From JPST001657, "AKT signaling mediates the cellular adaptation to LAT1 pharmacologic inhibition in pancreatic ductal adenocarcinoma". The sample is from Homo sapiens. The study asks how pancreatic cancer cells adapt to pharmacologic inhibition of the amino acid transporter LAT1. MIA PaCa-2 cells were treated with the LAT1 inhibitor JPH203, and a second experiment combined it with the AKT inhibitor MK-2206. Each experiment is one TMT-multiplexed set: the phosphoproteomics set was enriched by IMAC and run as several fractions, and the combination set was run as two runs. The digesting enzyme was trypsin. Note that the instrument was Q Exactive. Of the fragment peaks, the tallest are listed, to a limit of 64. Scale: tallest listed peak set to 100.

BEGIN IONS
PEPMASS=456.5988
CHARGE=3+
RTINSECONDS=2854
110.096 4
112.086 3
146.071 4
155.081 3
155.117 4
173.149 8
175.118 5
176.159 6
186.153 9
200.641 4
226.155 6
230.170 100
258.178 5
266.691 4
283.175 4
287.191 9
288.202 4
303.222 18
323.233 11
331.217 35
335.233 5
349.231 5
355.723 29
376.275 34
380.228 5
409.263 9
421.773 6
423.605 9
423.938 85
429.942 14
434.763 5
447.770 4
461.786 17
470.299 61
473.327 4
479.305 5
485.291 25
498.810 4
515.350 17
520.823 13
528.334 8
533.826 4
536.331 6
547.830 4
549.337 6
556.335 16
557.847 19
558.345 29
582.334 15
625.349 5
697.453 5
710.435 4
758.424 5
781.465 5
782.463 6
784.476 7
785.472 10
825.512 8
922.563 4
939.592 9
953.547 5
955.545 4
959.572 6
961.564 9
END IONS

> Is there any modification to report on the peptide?
Yes - a TMT 6/10/11-plex tag on the N-terminus, phosphorylation on S5 and a TMT 6/10/11-plex tag on K8.

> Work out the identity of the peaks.
376.275 → y1 +K(tmt)
266.691 → y2^2 +R
323.233 → y3^2 +L
331.217 → b1 +(tmt)-T
485.291 → b3 +PG
515.350 → y2-NH3
258.178 → y2-NH3^2
421.773 → y6-H3PO4^2
939.592 → y7-H3PO4
470.299 → y7-H3PO4^2
625.349 → b5-H3PO4
447.770 → b7-H3PO4^2
303.222 → a1
423.938 → precursor-H3PO4^3
155.081 → internal PG
112.086 → immonium R-NH3
230.170 → cleaved tag

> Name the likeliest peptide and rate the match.
(tmt)-TPGAS(ph)LRK(tmt) (almost certain)

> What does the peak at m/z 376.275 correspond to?
mz=376.275; ion=y1; description=the last residue (K), charge 1+